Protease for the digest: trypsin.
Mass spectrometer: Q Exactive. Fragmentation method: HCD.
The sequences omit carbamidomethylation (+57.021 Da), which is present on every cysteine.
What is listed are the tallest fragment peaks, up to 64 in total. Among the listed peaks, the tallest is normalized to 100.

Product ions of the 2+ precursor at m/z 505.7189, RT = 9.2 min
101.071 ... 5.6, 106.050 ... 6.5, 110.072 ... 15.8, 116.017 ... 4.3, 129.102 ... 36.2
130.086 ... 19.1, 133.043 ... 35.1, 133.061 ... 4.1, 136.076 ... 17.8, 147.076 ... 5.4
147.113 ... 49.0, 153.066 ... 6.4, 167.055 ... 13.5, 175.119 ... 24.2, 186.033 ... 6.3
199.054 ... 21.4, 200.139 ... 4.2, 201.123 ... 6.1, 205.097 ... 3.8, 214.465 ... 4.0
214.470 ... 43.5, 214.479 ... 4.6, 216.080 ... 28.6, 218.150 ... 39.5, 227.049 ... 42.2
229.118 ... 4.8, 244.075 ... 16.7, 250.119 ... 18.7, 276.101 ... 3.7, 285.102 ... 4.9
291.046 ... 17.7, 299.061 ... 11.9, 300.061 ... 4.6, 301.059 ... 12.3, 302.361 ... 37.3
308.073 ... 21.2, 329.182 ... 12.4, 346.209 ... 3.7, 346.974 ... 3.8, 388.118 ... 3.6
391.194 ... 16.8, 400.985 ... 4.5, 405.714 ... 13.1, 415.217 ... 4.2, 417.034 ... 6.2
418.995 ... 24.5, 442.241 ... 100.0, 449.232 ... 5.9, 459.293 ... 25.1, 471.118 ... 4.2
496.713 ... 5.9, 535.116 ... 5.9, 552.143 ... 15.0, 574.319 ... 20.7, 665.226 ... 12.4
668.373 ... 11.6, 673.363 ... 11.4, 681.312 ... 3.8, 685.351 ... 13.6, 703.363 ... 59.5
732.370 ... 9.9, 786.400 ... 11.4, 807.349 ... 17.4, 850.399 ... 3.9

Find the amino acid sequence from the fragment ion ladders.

Precursor neutral mass is 1009.423 Da (m/z 505.7189, charge state 2+).

The y ladder begins at 19.018 (water plus a proton) and is read from the C-terminus:
y1 147.113: +128.095 = K
y2 218.150: +71.037 = A
y3 346.209: +128.059 = Q
y4 459.293: +113.084 = L/I
y5 574.319: +115.026 = D
y6 703.363: +129.044 = E
y7 850.399: +147.036 = M(+15.99)
MH+ exceeds the last y ion by 160.03, corresponding to C(+57.02)

b ladder, starting at 1.007 for a proton, read from the N-terminus:
b2 308.073: +307.066 = perhaps C(+57.02) + M(+15.99) (order unknown)
b4 552.143: +244.070 = perhaps D + E, or M(+15.99) + P (order unknown)
b5 665.226: +113.083 = L/I
Step from the last b ion to MH+ less water: 327.19 = a gap, left open

This spectrum was matched to CM(+15.99)EDLQAK, which has a computed mass of 1009.421 Da. The mass differences alone cannot distinguish L from I.

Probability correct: 99%
Matched peaks: imm Q at 101.071; y1-H2O at 129.102; y1-NH3 at 130.086; a1 at 133.043; y1 at 147.113; y2-H2O at 200.139; y2-NH3 at 201.123; y2 at 218.150; b2-CH4SO at 244.075; b2 at 308.073; y3-NH3 at 329.182; y3 at 346.209; y4 at 459.293; p-H2O^2 at 496.713; b4 at 552.143; y5 at 574.319; b5 at 665.226; y6-H2O at 685.351; y6 at 703.363; y7-CH4SO at 786.400; y7 at 850.399